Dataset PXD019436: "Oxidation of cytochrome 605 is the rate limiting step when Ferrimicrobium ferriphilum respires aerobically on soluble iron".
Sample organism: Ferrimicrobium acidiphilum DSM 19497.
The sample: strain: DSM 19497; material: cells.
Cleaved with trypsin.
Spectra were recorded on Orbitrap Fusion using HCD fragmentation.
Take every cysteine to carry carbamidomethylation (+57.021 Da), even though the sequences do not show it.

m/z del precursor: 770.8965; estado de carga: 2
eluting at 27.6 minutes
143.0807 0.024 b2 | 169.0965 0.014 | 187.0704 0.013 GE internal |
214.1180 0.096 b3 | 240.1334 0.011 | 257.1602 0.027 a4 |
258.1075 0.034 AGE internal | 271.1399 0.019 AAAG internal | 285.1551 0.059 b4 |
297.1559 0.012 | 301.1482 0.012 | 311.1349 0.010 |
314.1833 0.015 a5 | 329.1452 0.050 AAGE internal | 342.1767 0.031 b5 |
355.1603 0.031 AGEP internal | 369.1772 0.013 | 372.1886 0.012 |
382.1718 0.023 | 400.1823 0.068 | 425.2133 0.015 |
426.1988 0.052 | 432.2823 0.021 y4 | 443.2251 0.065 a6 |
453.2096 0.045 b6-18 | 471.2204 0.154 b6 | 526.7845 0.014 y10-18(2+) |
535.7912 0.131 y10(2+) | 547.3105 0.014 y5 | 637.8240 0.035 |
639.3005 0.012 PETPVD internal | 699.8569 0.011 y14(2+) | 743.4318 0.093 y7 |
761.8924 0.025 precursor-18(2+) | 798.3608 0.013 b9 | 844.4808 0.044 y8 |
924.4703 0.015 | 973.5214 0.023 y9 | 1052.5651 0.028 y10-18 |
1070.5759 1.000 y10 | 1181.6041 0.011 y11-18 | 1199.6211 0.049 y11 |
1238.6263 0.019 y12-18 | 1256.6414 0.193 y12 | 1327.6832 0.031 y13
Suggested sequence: AAAAGEPETPVDATLK, probability 99%
Chemical formula: C66H109N17O25; Matched intensity: 89%; Bonds covered: 10 of 15; Source protein: Uncharacterized protein (FEAC_02540, A0A0D8FYU5); Position in protein: 215-230; Species: Ferrimicrobium acidiphilum; Stretches of unproven order: P10-V11, A13-K16